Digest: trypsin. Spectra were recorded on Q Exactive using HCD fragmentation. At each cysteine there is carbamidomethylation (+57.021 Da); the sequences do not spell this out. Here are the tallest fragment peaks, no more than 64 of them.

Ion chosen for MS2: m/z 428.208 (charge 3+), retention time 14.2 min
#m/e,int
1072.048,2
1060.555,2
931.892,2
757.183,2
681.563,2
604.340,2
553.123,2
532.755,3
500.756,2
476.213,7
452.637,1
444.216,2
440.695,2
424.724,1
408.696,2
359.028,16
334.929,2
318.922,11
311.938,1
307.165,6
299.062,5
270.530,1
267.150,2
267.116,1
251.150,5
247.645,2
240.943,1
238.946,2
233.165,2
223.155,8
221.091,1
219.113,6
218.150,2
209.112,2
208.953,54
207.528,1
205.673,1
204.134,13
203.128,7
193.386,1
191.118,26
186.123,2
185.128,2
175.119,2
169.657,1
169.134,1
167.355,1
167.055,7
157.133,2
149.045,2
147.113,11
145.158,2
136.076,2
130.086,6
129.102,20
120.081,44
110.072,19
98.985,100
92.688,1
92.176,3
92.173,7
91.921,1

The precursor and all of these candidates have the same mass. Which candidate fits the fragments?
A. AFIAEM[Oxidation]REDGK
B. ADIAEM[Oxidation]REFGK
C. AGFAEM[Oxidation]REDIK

A, i.e. AFIAEM[Oxidation]REDGK. The b and y ions that match come to 6 for A, 2 for B and 2 for C.

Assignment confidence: 99%
Assigned peaks: y1+ at 147.113, y2+ at 204.134, y7++ at 440.695, y8++ at 476.213, y9++ at 532.755, b2+ at 219.113, y1-H2O+ at 129.102, y1-NH3+ at 130.086, y2-H2O+ at 186.123, y7-CH4SO++ at 408.696, y8-CH4SO++ at 444.216, y9-CH4SO++ at 500.756, a2+ at 191.118, imm. F at 120.081